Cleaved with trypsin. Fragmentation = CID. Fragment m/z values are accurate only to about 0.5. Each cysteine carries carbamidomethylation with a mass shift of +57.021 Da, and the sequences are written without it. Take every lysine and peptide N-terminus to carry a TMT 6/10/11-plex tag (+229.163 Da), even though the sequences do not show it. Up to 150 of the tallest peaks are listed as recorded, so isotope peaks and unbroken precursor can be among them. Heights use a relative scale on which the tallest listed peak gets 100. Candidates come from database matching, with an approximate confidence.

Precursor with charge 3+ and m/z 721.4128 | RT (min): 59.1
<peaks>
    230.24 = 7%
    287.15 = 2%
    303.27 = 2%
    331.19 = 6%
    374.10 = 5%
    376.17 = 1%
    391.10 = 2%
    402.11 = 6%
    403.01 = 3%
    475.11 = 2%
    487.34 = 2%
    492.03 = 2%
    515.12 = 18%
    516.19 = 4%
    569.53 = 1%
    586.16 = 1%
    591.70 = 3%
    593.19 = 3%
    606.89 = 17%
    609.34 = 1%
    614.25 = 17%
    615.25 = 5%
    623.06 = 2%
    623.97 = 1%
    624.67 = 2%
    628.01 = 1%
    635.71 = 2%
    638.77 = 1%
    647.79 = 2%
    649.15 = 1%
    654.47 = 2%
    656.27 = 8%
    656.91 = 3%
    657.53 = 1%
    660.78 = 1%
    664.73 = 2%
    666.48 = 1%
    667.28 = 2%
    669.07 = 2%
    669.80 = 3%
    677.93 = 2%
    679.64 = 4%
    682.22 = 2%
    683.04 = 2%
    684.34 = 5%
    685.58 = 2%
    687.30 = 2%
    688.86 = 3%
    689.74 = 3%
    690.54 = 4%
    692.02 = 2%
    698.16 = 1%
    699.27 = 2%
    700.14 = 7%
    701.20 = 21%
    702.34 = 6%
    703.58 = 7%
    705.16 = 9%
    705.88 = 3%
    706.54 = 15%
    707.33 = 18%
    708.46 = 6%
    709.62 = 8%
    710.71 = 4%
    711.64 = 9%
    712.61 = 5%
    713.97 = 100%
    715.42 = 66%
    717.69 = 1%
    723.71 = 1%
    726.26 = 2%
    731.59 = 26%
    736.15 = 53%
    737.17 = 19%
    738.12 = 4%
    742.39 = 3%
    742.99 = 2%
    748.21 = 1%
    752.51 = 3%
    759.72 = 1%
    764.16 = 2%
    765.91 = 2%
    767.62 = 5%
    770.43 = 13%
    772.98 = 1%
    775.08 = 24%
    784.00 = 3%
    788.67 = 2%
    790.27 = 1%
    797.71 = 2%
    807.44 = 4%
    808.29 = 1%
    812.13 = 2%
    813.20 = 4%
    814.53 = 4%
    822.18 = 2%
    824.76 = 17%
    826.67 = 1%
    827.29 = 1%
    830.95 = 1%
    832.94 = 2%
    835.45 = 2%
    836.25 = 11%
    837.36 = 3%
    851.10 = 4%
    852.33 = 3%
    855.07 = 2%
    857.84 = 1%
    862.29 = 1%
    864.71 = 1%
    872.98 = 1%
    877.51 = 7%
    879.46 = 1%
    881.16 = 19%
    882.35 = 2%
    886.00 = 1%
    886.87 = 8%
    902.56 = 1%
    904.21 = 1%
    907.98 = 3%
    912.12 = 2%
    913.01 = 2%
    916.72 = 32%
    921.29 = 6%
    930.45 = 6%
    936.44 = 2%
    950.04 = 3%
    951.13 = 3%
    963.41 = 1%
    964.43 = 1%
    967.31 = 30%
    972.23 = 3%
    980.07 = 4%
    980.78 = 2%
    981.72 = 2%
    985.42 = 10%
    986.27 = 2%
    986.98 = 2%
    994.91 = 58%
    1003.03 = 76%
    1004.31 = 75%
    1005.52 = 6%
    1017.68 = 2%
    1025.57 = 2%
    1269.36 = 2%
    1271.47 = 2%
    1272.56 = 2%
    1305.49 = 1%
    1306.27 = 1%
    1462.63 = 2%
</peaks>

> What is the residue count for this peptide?
Its length is 16 residues.

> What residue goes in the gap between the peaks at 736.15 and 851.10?
Gap: 114.95 | Match: aspartate (D) | Residue mass: 115.03

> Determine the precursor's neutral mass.
2161.217 Da, i.e. (m/z − 1.00728) × 3.

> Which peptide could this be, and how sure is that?
TALVSPGKVDLMTSER [very strong, 99%]

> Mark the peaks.
b1 = 331.19, y3 = 391.10, b2 = 402.11, b3 = 515.12, b3 M+1 = 516.19, b8++ = 606.89, b4 = 614.25, b4 M+1 = 615.25, y5 = 623.06, b9++ = 656.27, b5 = 701.20, b5 M+1 = 702.34, b10-H2O++ or b10-NH3++ = 705.16, b10++ = 713.97, parent-H2O+++ = 715.42, y11++ = 731.59, y6 = 736.15, y6 M+1 = 737.17, b11++ = 770.43, y12++ = 775.08, y13++ = 824.76, b12++ = 836.25, y7 = 851.10, y14++ = 881.16, b13++ = 886.87, y15++ = 916.72, b15-H2O++ = 985.42, b15++ = 994.91

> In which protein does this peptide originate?
G protein-regulated inducer of neurite outgrowth 1 (Gprin1, Q3UNH4), residues 515 to 530.

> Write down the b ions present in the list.
b1, b2, b3, b4, b5, b8, b9, b10, b11, b12, b13 and b15.

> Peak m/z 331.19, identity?
m/z 331.19 is labelled b1, which refers to the first residue (T), charge 1+.